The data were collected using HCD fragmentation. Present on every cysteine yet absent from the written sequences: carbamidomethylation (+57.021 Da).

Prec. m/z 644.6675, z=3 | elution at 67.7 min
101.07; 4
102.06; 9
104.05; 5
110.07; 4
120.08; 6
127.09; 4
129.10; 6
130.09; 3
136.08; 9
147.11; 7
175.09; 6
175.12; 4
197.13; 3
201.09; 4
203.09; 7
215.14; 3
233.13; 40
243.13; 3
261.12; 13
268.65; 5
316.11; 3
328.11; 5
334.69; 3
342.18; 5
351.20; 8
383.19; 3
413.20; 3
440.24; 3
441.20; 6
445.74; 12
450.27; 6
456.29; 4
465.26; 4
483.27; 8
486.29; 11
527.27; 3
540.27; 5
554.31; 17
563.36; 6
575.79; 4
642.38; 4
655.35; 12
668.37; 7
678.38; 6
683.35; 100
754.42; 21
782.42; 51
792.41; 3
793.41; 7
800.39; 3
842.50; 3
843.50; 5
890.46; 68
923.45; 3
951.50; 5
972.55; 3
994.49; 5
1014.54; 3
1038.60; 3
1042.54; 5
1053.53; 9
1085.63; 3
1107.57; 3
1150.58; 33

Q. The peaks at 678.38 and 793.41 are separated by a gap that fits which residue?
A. The gap comes to 115.03. The residue that fits is aspartate (D), residue mass 115.03.

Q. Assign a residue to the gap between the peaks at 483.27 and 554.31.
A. For a gap of 71.04, the match is alanine (A), with residue mass 71.04.

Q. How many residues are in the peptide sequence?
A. 18 residues long.

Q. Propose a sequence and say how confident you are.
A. {"RGPATAEVPYPDDLVGFK": 0.99}

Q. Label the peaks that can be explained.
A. 147.11 -> y1, 351.20 -> y3, 450.27 -> y4, 563.36 -> y5, 678.38 -> y6, 793.41 -> y7, 890.46 -> y8, 445.74 -> y8(2+), 1053.53 -> y9, 527.27 -> y9(2+), 1150.58 -> y10, 575.79 -> y10(2+), 483.27 -> b5, 554.31 -> b6, 683.35 -> b7, 342.18 -> b7(2+), 782.42 -> b8, 440.24 -> b9(2+), 1042.54 -> b10, 129.10 -> y1-H2O, 130.09 -> y1-NH3, 465.26 -> b5-H2O, 268.65 -> b6-H2O(2+), 655.35 -> a7, 754.42 -> a8, 1014.54 -> a10, 197.13 -> int. VP, 201.09 -> int. AE, 233.13 -> int. PY-CO, 261.12 -> int. PY, 328.11 -> int. PDD, 441.20 -> int. PDDL, 540.27 -> int. PDDLV, 102.06 -> immonium E, 120.08 -> immonium F, 136.08 -> immonium Y

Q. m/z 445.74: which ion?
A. The identity of the m/z 445.74 peak is y8(2+): the last 8 residues (PDDLVGFK), charge 2+.